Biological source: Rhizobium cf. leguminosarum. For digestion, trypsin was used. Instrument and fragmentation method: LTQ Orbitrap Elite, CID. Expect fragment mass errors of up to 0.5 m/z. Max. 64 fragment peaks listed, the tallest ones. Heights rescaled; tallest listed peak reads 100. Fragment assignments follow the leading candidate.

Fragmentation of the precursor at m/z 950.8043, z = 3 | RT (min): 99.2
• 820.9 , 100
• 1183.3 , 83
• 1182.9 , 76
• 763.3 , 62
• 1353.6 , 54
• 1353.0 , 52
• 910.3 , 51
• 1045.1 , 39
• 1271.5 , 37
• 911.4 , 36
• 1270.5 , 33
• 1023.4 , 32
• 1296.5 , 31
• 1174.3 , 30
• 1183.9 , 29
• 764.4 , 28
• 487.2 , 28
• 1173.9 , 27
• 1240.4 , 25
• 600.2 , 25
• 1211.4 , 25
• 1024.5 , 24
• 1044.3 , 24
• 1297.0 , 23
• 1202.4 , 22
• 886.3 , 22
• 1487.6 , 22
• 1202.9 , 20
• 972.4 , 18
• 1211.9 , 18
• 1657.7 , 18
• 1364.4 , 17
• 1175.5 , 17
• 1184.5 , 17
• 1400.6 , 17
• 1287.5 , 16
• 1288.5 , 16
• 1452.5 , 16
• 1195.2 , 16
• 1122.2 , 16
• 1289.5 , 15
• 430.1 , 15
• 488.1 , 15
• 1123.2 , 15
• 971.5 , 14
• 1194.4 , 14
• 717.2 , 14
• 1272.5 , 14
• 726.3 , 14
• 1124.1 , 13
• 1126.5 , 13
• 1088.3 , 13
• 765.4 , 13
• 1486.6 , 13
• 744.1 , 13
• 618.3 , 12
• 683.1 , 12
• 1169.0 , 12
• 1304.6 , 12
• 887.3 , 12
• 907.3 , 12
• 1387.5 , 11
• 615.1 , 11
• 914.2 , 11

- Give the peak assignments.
  430.1 -> y4, 487.2 -> y5, 600.2 -> y6, 763.3 -> y7, 910.3 -> y8, 1023.4 -> y9, 1183.3 -> y10, 1270.5 -> y11, 1486.6 -> y13, 744.1 -> y13^2, 1304.6 -> y24^2, 1194.4 -> b12, 1364.4 -> b14, 683.1 -> b14^2, 726.3 -> b15^2, 914.2 -> b18^2, 1044.3 -> b20^2, 1182.9 -> b22^2, 1211.4 -> b23^2, 1296.5 -> b25^2, 1353.0 -> b26^2, 717.2 -> b15-18^2, 1173.9 -> b22-17^2 or b22-18^2, 1202.4 -> b23-17^2 or b23-18^2, 764.4 -> y7+i, 911.4 -> y8+i, 1024.5 -> y9+i

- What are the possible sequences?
  GGKPTFAGDEYAGLSESC[Carbamidomethyl]LFYIGGIIK (near certain, 99%)